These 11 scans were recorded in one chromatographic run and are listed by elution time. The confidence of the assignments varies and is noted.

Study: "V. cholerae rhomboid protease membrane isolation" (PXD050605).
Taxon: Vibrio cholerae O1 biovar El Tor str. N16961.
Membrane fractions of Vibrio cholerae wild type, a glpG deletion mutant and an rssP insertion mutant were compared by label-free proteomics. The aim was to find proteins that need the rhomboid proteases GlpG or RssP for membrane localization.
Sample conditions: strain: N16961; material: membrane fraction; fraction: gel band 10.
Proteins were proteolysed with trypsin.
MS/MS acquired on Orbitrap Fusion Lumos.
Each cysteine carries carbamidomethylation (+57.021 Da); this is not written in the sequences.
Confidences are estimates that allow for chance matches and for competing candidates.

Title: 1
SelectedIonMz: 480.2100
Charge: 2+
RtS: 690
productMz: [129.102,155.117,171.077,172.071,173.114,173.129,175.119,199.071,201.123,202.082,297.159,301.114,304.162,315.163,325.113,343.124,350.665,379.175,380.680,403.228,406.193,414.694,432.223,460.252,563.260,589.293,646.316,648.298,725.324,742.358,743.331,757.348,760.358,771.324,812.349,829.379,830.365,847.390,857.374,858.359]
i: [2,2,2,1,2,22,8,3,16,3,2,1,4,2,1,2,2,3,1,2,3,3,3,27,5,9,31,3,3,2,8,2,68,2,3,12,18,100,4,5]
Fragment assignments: 175.119 is y1, 563.260 is y5, 304.162 is y2, 432.223 is y4, 414.694 is y8(2+), 379.175 is y7(2+), 757.348 is y7, 350.665 is y6(2+)
Sequences that fit:
#1 MAGHMGAER: strong, 90%

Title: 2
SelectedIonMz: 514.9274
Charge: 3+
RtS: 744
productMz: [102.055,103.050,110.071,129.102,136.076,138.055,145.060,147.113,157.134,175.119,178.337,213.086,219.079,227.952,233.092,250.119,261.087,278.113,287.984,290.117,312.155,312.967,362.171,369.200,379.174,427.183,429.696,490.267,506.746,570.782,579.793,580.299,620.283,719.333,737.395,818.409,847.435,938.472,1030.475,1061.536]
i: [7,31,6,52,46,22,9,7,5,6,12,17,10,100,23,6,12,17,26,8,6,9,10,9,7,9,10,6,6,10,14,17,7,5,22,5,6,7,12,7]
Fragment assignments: 129.102 is y1-18, 737.395 is y6, 570.782 is y10(2+), 219.079 is b2, 369.200 is y6(2+), 290.117 is b3, 147.113 is y1, 102.055 is E immonium, 938.472 is y8, 110.071 is H immonium
Sequences that fit:
#1 AM[Oxidation]AITTSNPQEVHK: strong, 90%

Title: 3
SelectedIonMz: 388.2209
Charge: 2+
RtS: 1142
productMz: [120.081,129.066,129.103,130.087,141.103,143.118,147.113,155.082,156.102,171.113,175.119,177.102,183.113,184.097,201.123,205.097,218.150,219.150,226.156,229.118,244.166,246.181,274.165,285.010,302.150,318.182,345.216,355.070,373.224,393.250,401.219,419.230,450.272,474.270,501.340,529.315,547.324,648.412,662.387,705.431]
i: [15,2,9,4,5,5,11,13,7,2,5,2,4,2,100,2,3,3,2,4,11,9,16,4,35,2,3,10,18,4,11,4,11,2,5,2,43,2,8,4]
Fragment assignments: 201.123 is a2, 547.324 is y5, 302.150 is internal PGF, 274.165 is y5(2+), 120.081 is F immonium, 155.082 is internal PG, 450.272 is y4, 401.219 is internal PGFV, 147.113 is y1, 129.103 is y1-18, 246.181 is y2, 130.087 is y1-17, 393.250 is y3, 229.118 is b2, 177.102 is internal GF-28, 205.097 is internal GF
Sequences that fit:
#1 DIPGFVK: very strong, 98%

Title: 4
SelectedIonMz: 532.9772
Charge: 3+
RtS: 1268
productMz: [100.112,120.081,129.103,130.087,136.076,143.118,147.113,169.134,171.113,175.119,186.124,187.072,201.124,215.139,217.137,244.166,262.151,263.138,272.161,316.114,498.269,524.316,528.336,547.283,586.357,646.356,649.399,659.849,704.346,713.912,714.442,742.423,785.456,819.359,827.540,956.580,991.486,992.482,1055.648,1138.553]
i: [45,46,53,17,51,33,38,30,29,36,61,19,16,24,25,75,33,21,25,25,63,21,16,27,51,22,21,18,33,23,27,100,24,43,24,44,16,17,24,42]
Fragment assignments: 742.423 is y14(2+), 129.103 is y1-18, 586.357 is y6, 956.580 is y9, 147.113 is y1, 143.118 is a2, 171.113 is b2, 316.114 is internal GEE, 272.161 is a3, 827.540 is y8, 1055.648 is y10, 713.912 is y13(2+), 130.087 is y1-17, 201.124 is y2-17
Sequences that fit:
#1 LGEELVELKPSALAK: very strong, 99%

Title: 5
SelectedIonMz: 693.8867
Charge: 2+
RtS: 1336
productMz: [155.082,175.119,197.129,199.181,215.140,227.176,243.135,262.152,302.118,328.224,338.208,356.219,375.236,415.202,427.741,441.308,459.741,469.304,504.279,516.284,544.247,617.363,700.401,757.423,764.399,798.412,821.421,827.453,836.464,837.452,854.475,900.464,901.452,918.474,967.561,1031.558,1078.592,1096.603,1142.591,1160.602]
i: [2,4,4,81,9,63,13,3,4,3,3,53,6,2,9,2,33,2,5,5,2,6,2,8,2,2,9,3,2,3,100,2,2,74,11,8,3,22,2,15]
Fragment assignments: 854.475 is y8-64, 199.181 is a2, 918.474 is y8, 227.176 is b2, 356.219 is b3, 459.741 is y8(2+), 1096.603 is y10-64, 1160.602 is y10, 243.135 is internal IE, 967.561 is y9-64, 215.140 is internal IE-28, 821.421 is y7, 427.741 is y8-64(2+), 1031.558 is y9, 757.423 is y7-64, 617.363 is y5, 375.236 is y3, 504.279 is y4, 516.284 is y9(2+), 302.118 is internal PGM[Oxidation], 175.119 is y1, 328.224 is a3, 338.208 is b3-18, 262.152 is y2, 469.304 is b4, 764.399 is y6, 441.308 is a4, 1142.591 is y10-18, 700.401 is y6-64, 415.202 is internal LPGM[Oxidation], 155.082 is internal PG, 901.452 is y8-17, 900.464 is y8-18, 544.247 is internal PGM[Oxidation]IE
Sequences that fit:
#1 LIELPGM[Oxidation]IELSR: very strong, 99%

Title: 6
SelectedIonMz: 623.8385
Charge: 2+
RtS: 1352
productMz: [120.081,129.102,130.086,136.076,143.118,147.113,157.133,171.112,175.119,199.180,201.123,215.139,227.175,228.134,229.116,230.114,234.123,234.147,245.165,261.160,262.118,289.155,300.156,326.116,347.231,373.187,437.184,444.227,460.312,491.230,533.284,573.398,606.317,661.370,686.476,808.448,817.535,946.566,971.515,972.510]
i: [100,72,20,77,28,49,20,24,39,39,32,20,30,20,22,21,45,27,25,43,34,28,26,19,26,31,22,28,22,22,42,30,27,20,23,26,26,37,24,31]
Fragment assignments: 129.102 is y1-18, 147.113 is y1, 946.566 is y8, 573.398 is y5, 234.147 is y2, 817.535 is y7, 347.231 is y3, 686.476 is y6, 460.312 is y4, 130.086 is y1-17
Sequences that fit:
#1 GDQEMILLLSK: very strong, 99%

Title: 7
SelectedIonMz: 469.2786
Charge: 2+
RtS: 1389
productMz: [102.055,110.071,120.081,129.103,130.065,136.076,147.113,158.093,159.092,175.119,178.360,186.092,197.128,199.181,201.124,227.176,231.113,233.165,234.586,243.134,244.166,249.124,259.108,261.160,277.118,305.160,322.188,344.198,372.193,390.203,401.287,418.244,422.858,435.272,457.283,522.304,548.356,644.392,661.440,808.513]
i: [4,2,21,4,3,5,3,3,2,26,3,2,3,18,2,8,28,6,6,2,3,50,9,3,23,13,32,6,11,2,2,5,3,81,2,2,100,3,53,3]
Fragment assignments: 548.356 is y4, 435.272 is y3, 661.440 is y5, 249.124 is a2, 322.188 is y2, 175.119 is y1, 277.118 is b2, 120.081 is F immonium, 199.181 is internal II-28, 305.160 is y2-17, 372.193 is b3-18, 259.108 is b2-18, 227.176 is internal II, 233.165 is internal FI-28, 418.244 is y3-17, 102.055 is a1, 808.513 is y6, 158.093 is y1-17, 261.160 is internal FI, 390.203 is b3
Sequences that fit:
#1 EFIIIFR: very strong, 99%

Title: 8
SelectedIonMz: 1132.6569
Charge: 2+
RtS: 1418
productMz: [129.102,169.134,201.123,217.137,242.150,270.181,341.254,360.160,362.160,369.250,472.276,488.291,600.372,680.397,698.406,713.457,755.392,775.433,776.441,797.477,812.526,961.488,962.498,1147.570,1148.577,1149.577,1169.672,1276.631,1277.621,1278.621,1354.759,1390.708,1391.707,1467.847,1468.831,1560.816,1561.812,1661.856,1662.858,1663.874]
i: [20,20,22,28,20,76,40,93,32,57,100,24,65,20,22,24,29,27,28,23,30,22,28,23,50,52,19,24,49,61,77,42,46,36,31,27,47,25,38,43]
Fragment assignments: 472.276 is y4, 1354.759 is y12, 270.181 is b3, 600.372 is y5, 369.250 is b4, 341.254 is a4, 1467.847 is y13, 812.526 is y7, 713.457 is y6, 797.477 is b8, 129.102 is a2, 1169.672 is y10
Sequences that fit:
#1 VGLVVDTLIGQEEVVIKPLDK: strong, 90%

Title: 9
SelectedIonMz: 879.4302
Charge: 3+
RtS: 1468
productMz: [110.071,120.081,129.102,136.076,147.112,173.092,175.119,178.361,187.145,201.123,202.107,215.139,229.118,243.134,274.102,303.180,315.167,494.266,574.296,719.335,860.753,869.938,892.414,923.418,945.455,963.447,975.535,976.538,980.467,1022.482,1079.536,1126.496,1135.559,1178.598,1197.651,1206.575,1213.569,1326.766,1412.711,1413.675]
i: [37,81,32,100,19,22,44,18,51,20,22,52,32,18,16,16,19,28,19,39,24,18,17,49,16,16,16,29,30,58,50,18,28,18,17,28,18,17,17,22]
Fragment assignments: 136.076 is Y immonium, 120.081 is F immonium, 1079.536 is y9, 175.119 is y1, 110.071 is H immonium, 980.467 is y8, 494.266 is y4, 1178.598 is y10, 963.447 is y8-17
Sequences that fit:
#1 AHYVLM[Oxidation]NVEADQAVVDELETAFR: weak, 60%

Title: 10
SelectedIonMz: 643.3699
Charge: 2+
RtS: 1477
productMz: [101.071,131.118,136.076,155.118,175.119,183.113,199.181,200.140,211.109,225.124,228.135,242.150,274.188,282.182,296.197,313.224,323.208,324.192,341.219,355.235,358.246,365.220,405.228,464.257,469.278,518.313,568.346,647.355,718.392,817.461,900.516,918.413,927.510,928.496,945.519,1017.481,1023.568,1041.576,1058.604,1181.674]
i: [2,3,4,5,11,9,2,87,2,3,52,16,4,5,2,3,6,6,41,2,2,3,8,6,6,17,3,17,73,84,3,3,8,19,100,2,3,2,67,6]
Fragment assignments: 945.519 is y8, 200.140 is a2, 817.461 is y7, 718.392 is y6, 1058.604 is y9, 228.135 is b2, 341.219 is b3, 928.496 is y8-17, 647.355 is y5, 518.313 is y4, 242.150 is internal LQ, 175.119 is y1, 927.510 is y8-18, 405.228 is y3, 324.192 is b3-17, 323.208 is b3-18, 464.257 is y8-18(2+), 469.278 is b4, 274.188 is y2, 313.224 is a3, 568.346 is b5, 1041.576 is y9-17, 101.071 is Q immonium, 211.109 is b2-17, 355.235 is internal LLQ
Sequences that fit:
#1 NLLQVAELMVR: very strong, 99%

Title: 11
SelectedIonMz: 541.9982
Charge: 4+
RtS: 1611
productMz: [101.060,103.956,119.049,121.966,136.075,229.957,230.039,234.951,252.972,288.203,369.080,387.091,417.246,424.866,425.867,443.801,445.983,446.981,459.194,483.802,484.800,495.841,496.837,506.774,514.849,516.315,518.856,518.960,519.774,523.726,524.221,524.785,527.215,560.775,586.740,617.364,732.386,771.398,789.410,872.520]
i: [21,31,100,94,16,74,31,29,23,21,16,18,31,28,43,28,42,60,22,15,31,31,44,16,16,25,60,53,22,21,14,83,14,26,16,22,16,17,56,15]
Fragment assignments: 789.410 is y7, 417.246 is y3, 516.315 is y4, 459.194 is b8(2+), 617.364 is y5, 288.203 is y2, 771.398 is y7-18, 732.386 is y6
Sequences that fit:
#1 VHAHDENNECGIGDTVEIR: strong, 90%